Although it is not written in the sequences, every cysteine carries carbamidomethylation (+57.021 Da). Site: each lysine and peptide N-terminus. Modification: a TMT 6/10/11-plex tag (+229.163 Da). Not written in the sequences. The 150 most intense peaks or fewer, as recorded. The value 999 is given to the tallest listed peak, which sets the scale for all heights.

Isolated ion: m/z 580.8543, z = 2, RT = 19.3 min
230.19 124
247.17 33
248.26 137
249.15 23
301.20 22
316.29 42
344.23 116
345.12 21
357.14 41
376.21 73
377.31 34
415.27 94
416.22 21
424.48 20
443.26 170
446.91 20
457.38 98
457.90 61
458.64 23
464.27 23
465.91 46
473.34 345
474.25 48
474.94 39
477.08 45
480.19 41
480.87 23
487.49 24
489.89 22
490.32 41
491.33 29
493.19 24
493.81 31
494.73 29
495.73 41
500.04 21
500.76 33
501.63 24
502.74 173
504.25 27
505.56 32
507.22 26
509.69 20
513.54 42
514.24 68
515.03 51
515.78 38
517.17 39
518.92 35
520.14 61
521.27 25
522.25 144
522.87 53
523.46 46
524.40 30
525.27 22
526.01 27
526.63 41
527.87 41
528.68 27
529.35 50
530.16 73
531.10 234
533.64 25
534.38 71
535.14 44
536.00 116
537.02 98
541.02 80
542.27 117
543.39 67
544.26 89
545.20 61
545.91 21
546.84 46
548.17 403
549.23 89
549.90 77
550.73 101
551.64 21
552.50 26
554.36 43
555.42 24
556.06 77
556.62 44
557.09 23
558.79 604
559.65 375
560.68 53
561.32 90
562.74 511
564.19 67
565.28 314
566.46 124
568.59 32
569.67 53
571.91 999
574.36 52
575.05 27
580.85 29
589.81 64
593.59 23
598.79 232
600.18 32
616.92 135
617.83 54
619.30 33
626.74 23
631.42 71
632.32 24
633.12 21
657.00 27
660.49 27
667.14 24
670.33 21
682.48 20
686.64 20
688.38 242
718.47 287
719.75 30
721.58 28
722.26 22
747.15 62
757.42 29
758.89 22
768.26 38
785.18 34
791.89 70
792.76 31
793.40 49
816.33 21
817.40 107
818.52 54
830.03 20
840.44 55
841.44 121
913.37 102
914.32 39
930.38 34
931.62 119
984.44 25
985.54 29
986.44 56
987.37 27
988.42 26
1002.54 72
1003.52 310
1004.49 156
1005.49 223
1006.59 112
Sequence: NVSSAPK
Match confidence: 95%
Monoisotopic mass: 1159.6967 Da
Share of listed intensity explained: 23%
Bonds covered: 6 of 6
Species: Mus musculus
Measured neutral mass: 1159.694 Da
Fragment ions:
376.21,y1
473.34,y2
544.26,y3
631.42,y4
718.47,y5
817.40,y6
344.23,b1
443.26,b2
688.38,b5
670.33,b5-H2O
415.27,a2
571.91,precursor-H2O 2+
474.25,y2 isotope
632.32,y4 isotope
818.52,y6 isotope

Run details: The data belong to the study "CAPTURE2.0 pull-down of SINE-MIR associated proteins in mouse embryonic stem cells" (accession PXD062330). Sample origin: Mus musculus. Conditions of this sample: strain: embryonic stem cells; material: cells; extract: CAPTURE2.0 biotin pull-down (biotinylated dCas9 with MIR-targeting sgRNAs). Digested with trypsin. Instrument used: Orbitrap Eclipse. Fragmentation used: CID. MS2 resolution: low (0.5 m/z tolerance).